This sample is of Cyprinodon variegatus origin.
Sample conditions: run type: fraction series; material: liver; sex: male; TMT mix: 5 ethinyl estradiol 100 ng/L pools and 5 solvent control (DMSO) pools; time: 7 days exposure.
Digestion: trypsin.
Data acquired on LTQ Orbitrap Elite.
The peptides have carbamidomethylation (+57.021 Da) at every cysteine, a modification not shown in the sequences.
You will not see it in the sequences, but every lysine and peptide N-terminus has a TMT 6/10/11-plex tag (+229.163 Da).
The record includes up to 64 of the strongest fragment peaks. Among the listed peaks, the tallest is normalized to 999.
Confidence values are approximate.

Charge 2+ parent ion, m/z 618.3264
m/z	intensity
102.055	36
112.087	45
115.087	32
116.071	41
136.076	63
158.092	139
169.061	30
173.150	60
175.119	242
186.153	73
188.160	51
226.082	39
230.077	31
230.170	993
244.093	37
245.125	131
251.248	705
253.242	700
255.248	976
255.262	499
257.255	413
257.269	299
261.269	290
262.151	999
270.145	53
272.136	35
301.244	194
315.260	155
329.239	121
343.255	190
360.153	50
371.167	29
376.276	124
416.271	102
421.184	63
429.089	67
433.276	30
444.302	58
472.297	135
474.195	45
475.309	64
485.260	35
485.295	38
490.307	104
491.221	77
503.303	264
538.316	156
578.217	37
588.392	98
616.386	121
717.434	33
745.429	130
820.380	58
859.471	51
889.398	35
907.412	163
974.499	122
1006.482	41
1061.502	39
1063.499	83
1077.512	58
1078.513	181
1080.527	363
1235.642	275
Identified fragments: [(175.119, "y1"), (262.151, "y2"), (491.221, "y4"), (820.380, "y7"), (907.412, "y8"), (329.239, "b1"), (416.271, "b2"), (503.303, "b3"), (616.386, "b4"), (745.429, "b5"), (859.471, "b6"), (974.499, "b7"), (158.092, "y1-NH3"), (245.125, "y2-NH3"), (360.153, "y3-NH3"), (474.195, "y4-NH3"), (889.398, "y8-H2O"), (485.295, "b3-H2O"), (301.244, "a1"), (475.309, "a3"), (588.392, "a4"), (717.434, "a5"), (1235.642, "parent"), (102.055, "E immonium"), (112.087, "R-NH3 immonium"), (230.170, "cleaved tag")]
Likeliest peptide: VSSIENDSR, secure, 99%
PTMs: only the fixed ones; Monoisotopic mass: 1234.6356 Da; Precursor error: +2.1 ppm; Bond coverage: 8 of 8; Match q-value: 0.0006; From protein: Synaptosomal-associated protein (A0A3Q2E8I1); Position in protein: 110-118; Neutral mass: 1234.638 Da